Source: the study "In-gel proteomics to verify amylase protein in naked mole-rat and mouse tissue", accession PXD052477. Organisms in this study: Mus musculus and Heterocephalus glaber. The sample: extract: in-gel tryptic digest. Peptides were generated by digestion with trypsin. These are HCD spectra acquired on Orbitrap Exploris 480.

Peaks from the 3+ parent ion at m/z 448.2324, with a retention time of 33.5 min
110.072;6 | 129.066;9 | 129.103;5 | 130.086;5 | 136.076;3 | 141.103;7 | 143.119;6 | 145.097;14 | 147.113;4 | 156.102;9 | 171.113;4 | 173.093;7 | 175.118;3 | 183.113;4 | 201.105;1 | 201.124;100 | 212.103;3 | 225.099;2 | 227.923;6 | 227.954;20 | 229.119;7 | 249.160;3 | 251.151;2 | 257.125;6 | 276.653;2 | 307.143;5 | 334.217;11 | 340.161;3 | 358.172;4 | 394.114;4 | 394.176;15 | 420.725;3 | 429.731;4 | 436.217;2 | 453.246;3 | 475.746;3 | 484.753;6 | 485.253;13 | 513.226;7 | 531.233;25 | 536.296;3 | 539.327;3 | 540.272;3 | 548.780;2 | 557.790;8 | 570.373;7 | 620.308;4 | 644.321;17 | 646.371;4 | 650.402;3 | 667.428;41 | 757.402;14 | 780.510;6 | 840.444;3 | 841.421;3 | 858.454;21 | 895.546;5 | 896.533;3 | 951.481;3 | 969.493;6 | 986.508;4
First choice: DIGAQTLLHSC(+57.02)K, 99%
Modifications: carbamidomethylation on C11
Precursor error: +3.2 ppm
Share of listed intensity explained: 62%
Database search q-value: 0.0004
Explained peaks:
110.072;6 [H immonium] | 129.066;9 [internal GA] | 129.103;5 [y1-18] | 130.086;5 [y1-17] | 136.076;3 [n/a] | 141.103;7 [n/a] | 143.119;6 [internal IG-28] | 145.097;14 [n/a] | 147.113;4 [y1] | 156.102;9 [n/a] | 171.113;4 [internal IG] | 173.093;7 [n/a] | 175.118;3 [n/a] | 183.113;4 [n/a] | 201.105;1 [n/a] | 201.124;100 [a2] | 212.103;3 [n/a] | 225.099;2 [internal HS] | 227.923;6 [n/a] | 227.954;20 [n/a] | 229.119;7 [b2] | 249.160;3 [n/a] | 251.151;2 [internal LH] | 257.125;6 [internal GAQ] | 276.653;2 [n/a] | 307.143;5 [y2] | 334.217;11 [n/a] | 340.161;3 [n/a] | 358.172;4 [internal GAQT] | 394.114;4 [n/a] | 394.176;15 [y3] | 420.725;3 [y7-18(2+)] | 429.731;4 [y7(2+)] | 436.217;2 [n/a] | 453.246;3 [n/a] | 475.746;3 [n/a] | 484.753;6 [y8-18(2+)] | 485.253;13 [y8-17(2+)] | 513.226;7 [y4-18] | 531.233;25 [y4] | 536.296;3 [n/a] | 539.327;3 [n/a] | 540.272;3 [n/a] | 548.780;2 [y10-18(2+)] | 557.790;8 [y10(2+)] | 570.373;7 [n/a] | 620.308;4 [n/a] | 644.321;17 [y5] | 646.371;4 [n/a] | 650.402;3 [n/a] | 667.428;41 [n/a] | 757.402;14 [y6] | 780.510;6 [n/a] | 840.444;3 [y7-18] | 841.421;3 [y7-17] | 858.454;21 [y7] | 895.546;5 [n/a] | 896.533;3 [n/a] | 951.481;3 [n/a] | 969.493;6 [y8-17] | 986.508;4 [y8]